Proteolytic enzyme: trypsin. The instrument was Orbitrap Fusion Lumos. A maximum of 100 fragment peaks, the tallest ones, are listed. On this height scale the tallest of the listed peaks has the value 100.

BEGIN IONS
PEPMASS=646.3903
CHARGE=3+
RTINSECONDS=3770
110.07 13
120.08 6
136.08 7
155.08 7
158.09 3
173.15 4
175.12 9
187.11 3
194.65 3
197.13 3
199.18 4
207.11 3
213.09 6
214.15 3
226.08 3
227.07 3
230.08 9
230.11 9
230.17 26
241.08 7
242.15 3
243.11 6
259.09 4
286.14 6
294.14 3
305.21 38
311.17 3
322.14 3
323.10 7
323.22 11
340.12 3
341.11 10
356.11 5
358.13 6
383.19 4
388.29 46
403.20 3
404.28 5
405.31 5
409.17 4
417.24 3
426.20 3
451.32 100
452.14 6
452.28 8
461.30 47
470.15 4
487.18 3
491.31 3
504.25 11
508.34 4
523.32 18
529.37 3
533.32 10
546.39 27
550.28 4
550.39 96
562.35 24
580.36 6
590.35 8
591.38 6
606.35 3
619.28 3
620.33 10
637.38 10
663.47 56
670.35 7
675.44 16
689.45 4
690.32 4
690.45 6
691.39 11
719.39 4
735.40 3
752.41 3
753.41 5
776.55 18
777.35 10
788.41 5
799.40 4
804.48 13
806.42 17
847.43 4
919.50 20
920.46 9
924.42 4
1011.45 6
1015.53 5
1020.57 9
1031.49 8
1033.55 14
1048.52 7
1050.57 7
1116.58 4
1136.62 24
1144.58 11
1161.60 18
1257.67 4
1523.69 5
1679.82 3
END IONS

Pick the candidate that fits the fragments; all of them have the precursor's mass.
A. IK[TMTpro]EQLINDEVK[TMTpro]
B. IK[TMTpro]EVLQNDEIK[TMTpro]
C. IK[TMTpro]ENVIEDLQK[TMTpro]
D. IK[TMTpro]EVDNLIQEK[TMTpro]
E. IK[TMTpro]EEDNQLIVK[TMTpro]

Selected: E, IK[TMTpro]EEDNQLIVK[TMTpro].

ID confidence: confident, 99%
Peaks accounted for:
y1 451.32
y2 550.39
y3 663.47
y4 776.55
b2 546.39
b3 675.44
b4 804.48
b5 919.50
b6 1033.55
b7 1161.60
b2-NH3 529.37
b6-H2O 1015.53
b7-NH3 1144.58
b8-NH3 1257.67
int DNQ 358.13
int EDNQ 487.18
int K[TMTpro]EE 691.39
int K[TMTpro]EED 806.42
whole tag 305.21